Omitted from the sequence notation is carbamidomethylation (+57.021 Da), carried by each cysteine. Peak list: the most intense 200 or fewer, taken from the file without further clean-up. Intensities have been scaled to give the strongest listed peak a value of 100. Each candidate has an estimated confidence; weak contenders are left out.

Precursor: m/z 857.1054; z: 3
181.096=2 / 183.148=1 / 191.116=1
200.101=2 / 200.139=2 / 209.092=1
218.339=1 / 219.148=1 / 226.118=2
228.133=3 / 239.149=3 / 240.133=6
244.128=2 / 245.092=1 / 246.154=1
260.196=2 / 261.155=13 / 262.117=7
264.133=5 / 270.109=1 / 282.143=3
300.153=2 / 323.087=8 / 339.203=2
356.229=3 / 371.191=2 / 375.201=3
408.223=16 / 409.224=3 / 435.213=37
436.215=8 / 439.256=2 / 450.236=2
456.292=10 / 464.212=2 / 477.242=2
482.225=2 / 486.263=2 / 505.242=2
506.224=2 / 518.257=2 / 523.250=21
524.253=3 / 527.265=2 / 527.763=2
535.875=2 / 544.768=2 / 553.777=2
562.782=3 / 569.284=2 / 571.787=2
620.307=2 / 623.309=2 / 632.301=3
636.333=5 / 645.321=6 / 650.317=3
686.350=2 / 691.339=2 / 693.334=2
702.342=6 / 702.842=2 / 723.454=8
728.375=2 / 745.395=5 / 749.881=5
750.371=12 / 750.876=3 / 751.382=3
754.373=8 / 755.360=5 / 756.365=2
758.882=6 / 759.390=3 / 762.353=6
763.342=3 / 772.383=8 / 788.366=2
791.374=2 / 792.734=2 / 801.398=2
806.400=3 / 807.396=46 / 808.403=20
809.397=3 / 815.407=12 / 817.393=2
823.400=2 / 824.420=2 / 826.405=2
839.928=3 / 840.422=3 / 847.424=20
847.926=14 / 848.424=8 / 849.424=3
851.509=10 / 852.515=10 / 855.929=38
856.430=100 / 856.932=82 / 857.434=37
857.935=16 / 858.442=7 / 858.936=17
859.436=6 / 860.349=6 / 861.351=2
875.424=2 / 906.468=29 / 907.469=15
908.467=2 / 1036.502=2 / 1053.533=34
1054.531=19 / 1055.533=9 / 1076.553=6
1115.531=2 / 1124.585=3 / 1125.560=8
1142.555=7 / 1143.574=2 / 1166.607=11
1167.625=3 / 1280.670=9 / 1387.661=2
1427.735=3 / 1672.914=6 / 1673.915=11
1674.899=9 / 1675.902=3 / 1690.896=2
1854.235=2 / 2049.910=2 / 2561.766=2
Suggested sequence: QKVEGTEPTTAFNLFVGNLN[Deamidated]FNK
Match confidence: confident
Modifications: deamidation on N20; Precursor mass error: +3.2 ppm; Share of listed intensity explained: 42%; Backbone bonds with an ion: 15 of 22; Species: Homo sapiens
Assigned peaks: 807.396 = y7+ | 435.213 = b8++ | 1053.533 = y9+ | 906.468 = y8+ | 523.250 = y4+ | 808.403 = y7+ 13C | 1054.531 = y9+ 13C | 408.223 = y3+ | 907.469 = y8+ 13C | 261.155 = y2+ | 750.371 = y6+ | 1166.607 = y10+ | 1280.670 = y11+ | 1055.533 = y9+ 13C2 | 754.373 = b7-H2O+ | 772.383 = b7+ | 262.117 = int(FN) | 1142.555 = b11+ | 240.133 = b2-NH3+ | 645.321 = b12++ | 702.342 = b13++ | 758.882 = b14++ | 636.333 = y5+ | 755.360 = b7-NH3+ | 749.881 = y13++ | 562.782 = b11-H2O++ | 759.390 = b14++ 13C | 375.201 = int(FNL) | 632.301 = int(PTTAFN) | 239.149 = b2-H2O+ | 524.253 = y4+ 13C | 356.229 = b3+ | 409.224 = y3+ 13C | 1427.735 = y12+ | 228.133 = int(NL) | 282.143 = int(PTT-H2O) | 908.467 = y8+ 13C2 | 506.224 = y4-NH3+ | 1036.502 = y9-NH3+ | 371.191 = int(PTTA) | 571.787 = b11++ | 693.334 = b13-H2O++ | 756.365 = b7-NH3+ 13C | 823.400 = b15-H2O++ | 518.257 = int(PTTAF) | 527.265 = y9++ | 702.842 = b13++ 13C | 200.139 = int(NL-CO) | 527.763 = y9++ 13C | 505.242 = y4-H2O+ | 300.153 = int(PTT) | 244.128 = y2-NH3+ | 339.203 = b3-NH3+

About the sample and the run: Sample species: Homo sapiens. Conditions of this sample: method: label-free. Digested with trypsin. Fragmentation method: HCD.